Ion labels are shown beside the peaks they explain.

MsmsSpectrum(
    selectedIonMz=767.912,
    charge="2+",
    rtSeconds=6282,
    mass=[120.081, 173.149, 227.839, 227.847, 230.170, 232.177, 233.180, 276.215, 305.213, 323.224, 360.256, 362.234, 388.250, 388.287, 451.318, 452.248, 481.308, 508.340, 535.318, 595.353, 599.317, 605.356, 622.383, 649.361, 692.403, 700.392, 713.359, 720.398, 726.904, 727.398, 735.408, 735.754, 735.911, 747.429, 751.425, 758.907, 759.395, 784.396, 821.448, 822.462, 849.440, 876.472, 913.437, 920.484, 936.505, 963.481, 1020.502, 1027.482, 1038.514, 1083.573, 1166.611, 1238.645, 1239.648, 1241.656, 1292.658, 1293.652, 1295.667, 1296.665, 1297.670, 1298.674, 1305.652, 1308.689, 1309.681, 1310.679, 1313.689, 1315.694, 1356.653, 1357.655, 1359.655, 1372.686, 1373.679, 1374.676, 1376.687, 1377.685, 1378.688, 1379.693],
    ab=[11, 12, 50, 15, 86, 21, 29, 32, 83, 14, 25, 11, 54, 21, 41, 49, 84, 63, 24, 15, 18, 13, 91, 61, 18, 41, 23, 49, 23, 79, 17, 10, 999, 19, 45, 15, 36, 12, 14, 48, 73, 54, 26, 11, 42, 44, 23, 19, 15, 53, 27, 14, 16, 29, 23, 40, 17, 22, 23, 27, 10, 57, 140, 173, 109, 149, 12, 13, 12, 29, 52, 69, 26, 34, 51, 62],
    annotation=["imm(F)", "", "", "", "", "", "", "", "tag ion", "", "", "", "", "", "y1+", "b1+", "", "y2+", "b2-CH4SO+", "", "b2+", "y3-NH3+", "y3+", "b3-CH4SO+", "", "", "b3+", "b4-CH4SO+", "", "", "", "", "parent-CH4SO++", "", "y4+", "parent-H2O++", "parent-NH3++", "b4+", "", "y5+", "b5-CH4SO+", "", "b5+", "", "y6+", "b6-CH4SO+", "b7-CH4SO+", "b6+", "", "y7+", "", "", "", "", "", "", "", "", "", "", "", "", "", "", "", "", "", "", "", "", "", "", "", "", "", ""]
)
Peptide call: [TMTpro]-M[Oxidation]FNAENGK[TMTpro]
Assignment confidence: secure
Modified residues: a TMTpro tag on the N-terminus, oxidation on M1 and a TMTpro tag on K8
Formula: C54[13C]14H109N13[15N]4O20S
Calculated monoisotopic mass: 1533.8107 Da
Matched intensity: 49%

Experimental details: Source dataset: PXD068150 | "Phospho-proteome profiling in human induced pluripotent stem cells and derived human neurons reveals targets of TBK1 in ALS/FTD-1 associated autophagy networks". Organism(s): Homo sapiens. Recorded for this sample: method: TMTpro 18-plex, Orbitrap HCD MS2. Proteolysis: trypsin. Fragmentation method: HCD.